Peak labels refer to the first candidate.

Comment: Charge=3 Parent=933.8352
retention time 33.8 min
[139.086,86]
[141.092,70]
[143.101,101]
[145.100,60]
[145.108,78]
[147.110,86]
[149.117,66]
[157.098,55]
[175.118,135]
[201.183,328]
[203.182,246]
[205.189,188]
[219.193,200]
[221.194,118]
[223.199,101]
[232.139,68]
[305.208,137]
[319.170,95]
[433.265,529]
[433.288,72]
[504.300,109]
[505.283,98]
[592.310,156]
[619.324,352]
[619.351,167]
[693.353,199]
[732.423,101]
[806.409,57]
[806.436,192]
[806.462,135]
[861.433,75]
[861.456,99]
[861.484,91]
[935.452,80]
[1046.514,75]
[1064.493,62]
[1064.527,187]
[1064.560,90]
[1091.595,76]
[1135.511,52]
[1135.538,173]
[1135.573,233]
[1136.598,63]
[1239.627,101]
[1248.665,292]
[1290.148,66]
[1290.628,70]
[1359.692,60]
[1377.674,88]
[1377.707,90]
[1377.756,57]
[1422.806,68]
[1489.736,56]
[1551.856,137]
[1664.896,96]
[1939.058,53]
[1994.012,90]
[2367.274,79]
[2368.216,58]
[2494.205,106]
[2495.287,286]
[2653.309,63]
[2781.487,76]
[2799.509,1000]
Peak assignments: b1 = 433.27 | b3 = 619.32 | y12 = 1248.67 | y11 = 1135.57 | y7 = 693.35 | y8 = 806.44 | y10 = 1064.53 | y6 = 592.31 | b8 = 1551.86 | y1 = 175.12 | b2 = 504.30 | b4 = 732.42 | b5 = 861.46 | y3 = 319.17 | y13 = 1377.67 | y10-H2O = 1046.51 | y2 = 232.14 | b7 = 1422.81 | y13-H2O = 1359.69 | y15 = 1939.06
Best hit: [+304.2054]-QADLEK[+304.2054]EELAEELTSSVSGR 99%
Modifications: an iTRAQ 8-plex tag on the N-terminus and an iTRAQ 8-plex tag on K6
Chemical formula: C104[13C]14H199N31[15N]2O44
Calculated mass: 2798.4759 Da
Precursor mass error: +2.8 ppm
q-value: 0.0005
From protein: Myosin heavy chain 11 (MYH11, A0ABI7XLU1)
Protein's organism: Felis catus
Precursor neutral mass: 2798.484 Da

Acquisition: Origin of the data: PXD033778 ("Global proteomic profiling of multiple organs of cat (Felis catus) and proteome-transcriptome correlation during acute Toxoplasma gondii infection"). Origin (species): Felis catus. Recorded for this sample: time: 7 days post-infection. Proteolysis: trypsin. Source instrument: TripleTOF 5600.